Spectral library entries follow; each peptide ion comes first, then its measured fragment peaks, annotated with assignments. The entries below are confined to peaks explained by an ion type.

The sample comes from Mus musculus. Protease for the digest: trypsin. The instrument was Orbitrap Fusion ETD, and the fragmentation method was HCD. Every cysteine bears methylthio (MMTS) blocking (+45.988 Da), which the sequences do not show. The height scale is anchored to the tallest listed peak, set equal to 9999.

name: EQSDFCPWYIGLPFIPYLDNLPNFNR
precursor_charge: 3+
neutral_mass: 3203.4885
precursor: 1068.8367
moz: [120.080, 136.075, 159.091, 175.119, 217.132, 233.128, 240.098, 245.128, 258.109, 261.124, 284.138, 334.174, 358.212, 442.156, 447.199, 589.224, 617.310, 630.298, 647.327, 681.841, 682.343, 716.363, 756.235, 760.405, 874.452, 989.480, 1039.362, 1102.562, 1202.422, 1265.638, 1345.643, 1362.678, 1372.543, 1719.874]
intensity: [967, 1286, 1380, 453, 1494, 725, 660, 2627, 440, 850, 850, 389, 801, 675, 788, 592, 793, 584, 3403, 1189, 1238, 524, 452, 489, 2438, 1883, 469, 1402, 418, 886, 477, 9999, 612, 1405]
ion: ["F immonium", "Y immonium", "W immonium", "y1", "int(PF-CO)", "int(PY-CO)", "b2-H2O", "int(PF)", "b2", "int(PY)", "int(PW)", "int(YIG)", "int(LPF)", "b4-H2O", "int(PWY)", "b5-H2O", "int(PWYIG)", "y5-NH3", "y5", "y11++", "y11++ isotope", "int(PYLDNL)", "b6", "y6", "y7", "y8", "b8", "y9", "b9", "y10", "y11-NH3", "y11", "b11", "y14"]
Confidence in the match: secure